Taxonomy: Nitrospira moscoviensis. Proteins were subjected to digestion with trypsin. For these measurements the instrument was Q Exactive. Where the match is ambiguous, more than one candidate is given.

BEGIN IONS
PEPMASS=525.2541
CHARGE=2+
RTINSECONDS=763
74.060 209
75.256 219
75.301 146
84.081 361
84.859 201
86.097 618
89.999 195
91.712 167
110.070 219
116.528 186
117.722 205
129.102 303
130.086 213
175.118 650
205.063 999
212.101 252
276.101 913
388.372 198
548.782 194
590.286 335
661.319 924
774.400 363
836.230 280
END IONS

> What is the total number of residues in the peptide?
11 amino acid residues.

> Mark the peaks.
  175.118 y1 +R
  590.286 y6
  661.319 y7 +A
  774.400 y8 +I
  205.063 b2 +M[+15.9949]G
  276.101 b3 +A
  212.101 b3-CH4SO
  74.060 immonium T
  86.097 immonium L/I

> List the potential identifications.
M[+15.9949]GAIAAGATDR - firm

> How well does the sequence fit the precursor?
Against the calculated m/z of 525.2558, the error is -3.3 ppm.